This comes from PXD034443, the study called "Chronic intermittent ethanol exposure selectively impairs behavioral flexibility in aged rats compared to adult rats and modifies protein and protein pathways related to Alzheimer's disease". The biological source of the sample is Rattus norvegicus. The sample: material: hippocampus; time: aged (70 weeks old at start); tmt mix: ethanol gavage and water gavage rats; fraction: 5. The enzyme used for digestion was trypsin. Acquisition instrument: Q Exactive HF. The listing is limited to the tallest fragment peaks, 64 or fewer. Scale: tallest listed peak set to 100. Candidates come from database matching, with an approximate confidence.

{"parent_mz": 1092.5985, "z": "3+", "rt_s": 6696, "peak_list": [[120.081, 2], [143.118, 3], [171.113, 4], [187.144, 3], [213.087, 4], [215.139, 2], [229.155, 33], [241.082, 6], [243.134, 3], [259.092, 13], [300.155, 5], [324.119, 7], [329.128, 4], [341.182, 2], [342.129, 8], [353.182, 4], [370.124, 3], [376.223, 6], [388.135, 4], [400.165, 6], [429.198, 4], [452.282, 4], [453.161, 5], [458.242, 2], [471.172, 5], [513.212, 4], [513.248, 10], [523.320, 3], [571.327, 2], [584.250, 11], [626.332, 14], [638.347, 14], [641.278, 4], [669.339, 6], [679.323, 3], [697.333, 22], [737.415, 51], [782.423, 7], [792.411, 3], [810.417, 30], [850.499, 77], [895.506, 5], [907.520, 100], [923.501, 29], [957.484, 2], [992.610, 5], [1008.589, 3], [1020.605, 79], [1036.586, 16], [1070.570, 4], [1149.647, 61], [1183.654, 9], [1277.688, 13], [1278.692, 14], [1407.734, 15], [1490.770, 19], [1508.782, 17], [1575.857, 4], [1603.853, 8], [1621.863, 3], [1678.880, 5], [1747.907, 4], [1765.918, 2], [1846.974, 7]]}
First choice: [TMTpro]-FADVLGLEEETLGSVPSPAC[Carbamidomethyl]ALLLLFPL
Posterior probability: 0.99
Molecular formula: C146[13C]7H244N30[15N]2O44S; Calculated monoisotopic mass: 3274.7735 Da; Share of listed intensity explained: 77%; Backbone bonds with an ion: 16 of 27; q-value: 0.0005; Observed mass: 3274.774 Da; Specificity: one end was not made by the enzyme; Order not fixed by the main ion series: V15-L25, P27-L28
Fragment annotation: 120.08 is imm(F), 143.12 is internal-LG-CO, 171.11 is internal-LG, 187.14 is internal-TL-CO, 215.14 is internal-TL, 229.16 is y2, 241.08 is internal-EE-H2O, 243.13 is internal-LE, 259.09 is internal-EE, 300.16 is internal-GLE, 329.13 is internal-PAC[Carbamidomethyl], 341.18 is internal-GSVP, 353.18 is internal-PSPA, 370.12 is internal-EEE-H2O, 376.22 is y3, 388.14 is internal-EEE, 400.17 is internal-PAC[Carbamidomethyl]A, 429.20 is internal-GLEE, 452.28 is b1, 458.24 is internal-C[Carbamidomethyl]ALL, 513.21 is internal-PSPAC[Carbamidomethyl], 513.25 is internal-PAC[Carbamidomethyl]AL, 523.32 is b2, 584.25 is internal-PSPAC[Carbamidomethyl]A, 626.33 is internal-PAC[Carbamidomethyl]ALL, 638.35 is b3, 737.42 is b4, 850.50 is b5, 907.52 is b6, 992.61 is a7, 1020.61 is b7, 1149.65 is b8, 1278.69 is b9, 1407.73 is b10, 1490.77 is b11-H2O, 1508.78 is b11, 1603.85 is b12-H2O, 1621.86 is b12, 1678.88 is b13, 1747.91 is b14-H2O, 1765.92 is b14, 1846.97 is b15-H2O